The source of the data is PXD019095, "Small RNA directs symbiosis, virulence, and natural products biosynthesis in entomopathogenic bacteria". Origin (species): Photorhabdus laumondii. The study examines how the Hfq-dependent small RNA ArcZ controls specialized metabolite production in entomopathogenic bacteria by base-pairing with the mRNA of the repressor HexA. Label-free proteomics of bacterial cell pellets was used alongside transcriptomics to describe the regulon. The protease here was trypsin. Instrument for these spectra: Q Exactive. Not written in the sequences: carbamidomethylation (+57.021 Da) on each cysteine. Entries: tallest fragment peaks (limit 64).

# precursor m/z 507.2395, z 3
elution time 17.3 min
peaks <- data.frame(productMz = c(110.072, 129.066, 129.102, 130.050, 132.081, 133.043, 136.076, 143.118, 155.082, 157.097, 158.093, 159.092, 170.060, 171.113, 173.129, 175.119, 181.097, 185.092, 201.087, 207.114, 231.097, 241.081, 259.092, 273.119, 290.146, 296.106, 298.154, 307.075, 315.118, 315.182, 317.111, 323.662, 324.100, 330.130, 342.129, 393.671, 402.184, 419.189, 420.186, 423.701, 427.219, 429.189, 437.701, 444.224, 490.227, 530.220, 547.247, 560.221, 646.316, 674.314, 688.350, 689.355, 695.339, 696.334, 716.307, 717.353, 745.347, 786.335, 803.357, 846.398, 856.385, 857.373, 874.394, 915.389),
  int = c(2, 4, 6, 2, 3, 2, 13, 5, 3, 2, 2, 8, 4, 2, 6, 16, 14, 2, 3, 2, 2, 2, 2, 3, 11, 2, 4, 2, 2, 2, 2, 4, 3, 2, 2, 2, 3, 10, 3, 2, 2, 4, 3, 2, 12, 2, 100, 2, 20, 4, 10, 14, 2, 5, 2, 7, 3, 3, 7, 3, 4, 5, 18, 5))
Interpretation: WKETEEAVGAEDR (firm, 99%)
Source protein: Trigger factor (tig, Q7N0L2)
Protein's organism: Photorhabdus laumondii
Residues the ladder does not order: W1-K2, T4-E5
Fragment assignments:
- 547.247: y5
- 646.316: y6
- 874.394: b7
- 175.119: y1
- 490.227: y4
- 290.146: y2
- 419.189: y3
- 159.092: immonium W
- 803.357: b6
- 717.353: y7
- 129.102: int. VG-CO
- 143.118: int. AV-CO
- 857.373: b7-NH3
- 129.066: int. GA
- 323.662: y6^2
- 429.189: b7-NH3^2
- 856.385: b7-H2O
- 674.314: b5
- 298.154: b2-NH3
- 402.184: b6^2
- 846.398: y8
- 201.087: int. EA
- 273.119: y2-NH3
- 786.335: b6-NH3
- 437.701: b7^2
- 420.186: y3 13C
- 530.220: y5-NH3
- 393.671: b6-NH3^2
- 158.093: b2^2
- 315.182: b2
- 171.113: int. AV
- 157.097: int. VG
- 444.224: b3
- 231.097: int. ET
- 241.081: int. EE-H2O
- 423.701: y8^2
- 330.130: int. EEA
- 259.092: int. EE